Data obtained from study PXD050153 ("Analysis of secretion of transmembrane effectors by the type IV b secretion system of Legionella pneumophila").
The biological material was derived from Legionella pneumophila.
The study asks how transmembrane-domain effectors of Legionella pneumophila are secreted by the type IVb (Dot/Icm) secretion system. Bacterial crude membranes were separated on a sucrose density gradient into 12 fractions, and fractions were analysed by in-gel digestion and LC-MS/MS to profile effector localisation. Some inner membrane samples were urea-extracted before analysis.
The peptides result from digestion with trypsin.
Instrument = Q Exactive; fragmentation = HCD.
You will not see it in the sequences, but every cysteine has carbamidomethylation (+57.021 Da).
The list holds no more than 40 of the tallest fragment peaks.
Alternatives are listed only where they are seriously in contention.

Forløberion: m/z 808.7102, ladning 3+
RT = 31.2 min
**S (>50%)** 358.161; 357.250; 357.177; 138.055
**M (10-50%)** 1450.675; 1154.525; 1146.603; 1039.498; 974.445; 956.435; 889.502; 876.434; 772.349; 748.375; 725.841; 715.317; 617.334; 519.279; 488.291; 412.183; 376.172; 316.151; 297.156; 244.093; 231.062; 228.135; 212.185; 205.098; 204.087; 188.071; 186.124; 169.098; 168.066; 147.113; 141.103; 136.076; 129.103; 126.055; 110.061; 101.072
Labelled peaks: 147.113: y1 | 357.250: y3 | 488.291: y4 | 617.334: y5 | 748.375: y6 | 876.434: y7 | 1039.498: y8 | 1154.525: y9 | 1450.675: y12 | 725.841: y12 2+ | 231.062: b2 | 772.349: b7 | 974.445: b9 | 129.103: y1-H2O | 956.435: b9-H2O | 297.156: internal PAQ | 412.183: internal PAQD | 101.072: immonium Q | 136.076: immonium Y
Proposed sequence: DDDGKLQTTPAQDYQMEMPIK [0.99]
Cleavages seen: 11 of 20; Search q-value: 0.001; Measured neutral mass: 2423.109 Da; Residues the ladder does not order: D3-Q7, P10-Q12, P19-I20